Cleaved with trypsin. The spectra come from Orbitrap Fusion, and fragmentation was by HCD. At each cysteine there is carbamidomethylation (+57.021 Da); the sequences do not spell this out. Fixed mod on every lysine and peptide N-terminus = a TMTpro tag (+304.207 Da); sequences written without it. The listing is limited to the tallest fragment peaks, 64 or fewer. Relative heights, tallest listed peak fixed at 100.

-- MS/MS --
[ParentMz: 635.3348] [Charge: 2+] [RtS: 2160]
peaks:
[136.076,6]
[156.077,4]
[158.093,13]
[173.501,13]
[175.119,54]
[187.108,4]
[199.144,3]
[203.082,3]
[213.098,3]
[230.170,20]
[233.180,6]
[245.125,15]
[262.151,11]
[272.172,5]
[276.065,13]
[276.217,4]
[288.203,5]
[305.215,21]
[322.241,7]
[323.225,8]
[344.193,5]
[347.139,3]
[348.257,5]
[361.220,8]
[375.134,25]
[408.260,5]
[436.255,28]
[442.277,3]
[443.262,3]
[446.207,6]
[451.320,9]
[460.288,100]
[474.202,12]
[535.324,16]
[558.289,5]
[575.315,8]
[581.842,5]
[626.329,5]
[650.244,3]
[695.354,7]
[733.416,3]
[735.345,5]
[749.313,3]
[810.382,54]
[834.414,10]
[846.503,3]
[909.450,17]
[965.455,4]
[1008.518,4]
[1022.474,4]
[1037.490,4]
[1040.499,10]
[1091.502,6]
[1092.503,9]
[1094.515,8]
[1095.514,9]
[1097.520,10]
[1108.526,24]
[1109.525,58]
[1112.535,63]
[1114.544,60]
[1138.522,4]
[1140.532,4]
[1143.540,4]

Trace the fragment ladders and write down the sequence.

With a charge of 2+, the precursor at m/z 635.3348 amounts to 1268.655 Da as a neutral molecule.

The y ions, taken from the C-terminus, build up from water plus a proton (19.018):
y1 175.119: +156.101 = R
y2 262.151: +87.032 = S
y3 361.220: +99.069 = V
y4 460.288: +99.068 = V
y5 575.315: +115.027 = D
y6 735.345: +160.030 = C(+57.02)
y7 834.414: +99.069 = V
The last y ion falls 435.25 short of MH+, which corresponds to M with the terminal +304.21

The b series is read from the N-terminus and starts from a proton (1.007):
b1 436.255: +435.248 = M with the terminal +304.21
b2 535.324: +99.069 = V
b3 695.354: +160.030 = C(+57.02)
b4 810.382: +115.028 = D
b5 909.450: +99.068 = V
b6 1008.518: +99.068 = V
What is left from the last b ion to MH+ less water: 243.13 = a gap that fits R + S (order open)

With a calculated mass of 1268.654 Da, MVCDVVSR is the matched peptide.

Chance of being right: 0.99
Peak assignments:
| m/z | ion |
|---|---|
| 158.093 | y1-NH3 |
| 175.119 | y1 |
| 187.108 | VS internal |
| 199.144 | VV internal |
| 245.125 | y2-NH3 |
| 262.151 | y2 |
| 276.065 | CD internal |
| 305.215 | tag ion |
| 344.193 | y3-NH3 |
| 361.220 | y3 |
| 375.134 | VCD internal |
| 408.260 | a1 |
| 436.255 | b1 |
| 442.277 | y4-H2O |
| 443.262 | y4-NH3 |
| 460.288 | y4 |
| 474.202 | VCDV internal |
| 535.324 | b2 |
| 558.289 | y5-NH3 |
| 575.315 | y5 |
| 626.329 | p-H2O^2 |
| 695.354 | b3 |
| 735.345 | y6 |
| 810.382 | b4 |
| 834.414 | y7 |
| 909.450 | b5 |
| 1008.518 | b6 |